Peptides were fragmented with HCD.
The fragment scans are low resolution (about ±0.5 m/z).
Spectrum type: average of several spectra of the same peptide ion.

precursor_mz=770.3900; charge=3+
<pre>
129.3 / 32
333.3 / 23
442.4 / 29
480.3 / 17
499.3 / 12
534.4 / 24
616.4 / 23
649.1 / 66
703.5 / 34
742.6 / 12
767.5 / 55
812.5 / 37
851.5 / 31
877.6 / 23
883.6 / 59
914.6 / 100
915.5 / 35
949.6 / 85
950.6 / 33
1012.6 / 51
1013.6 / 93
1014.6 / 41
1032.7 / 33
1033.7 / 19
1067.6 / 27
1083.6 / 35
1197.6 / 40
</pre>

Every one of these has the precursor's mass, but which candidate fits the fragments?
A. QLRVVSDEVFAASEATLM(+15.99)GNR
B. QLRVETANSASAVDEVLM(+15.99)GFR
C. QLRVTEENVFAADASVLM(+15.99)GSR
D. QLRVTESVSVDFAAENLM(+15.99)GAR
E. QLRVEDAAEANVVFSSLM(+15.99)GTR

Choose E, QLRVEDAAEANVVFSSLM(+15.99)GTR.

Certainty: near certain
Fragment annotation: 914.6: y8 | 1013.6: y9 | 649.1: b12^2+ | 883.6: b8 | 767.5: y7 | 1012.6: b9 | 1014.6: y9 13C | 1197.6: b11 | 812.5: b7 | 1083.6: b10 | 442.4: b8^2+ | 333.3: y3 | 480.3: y4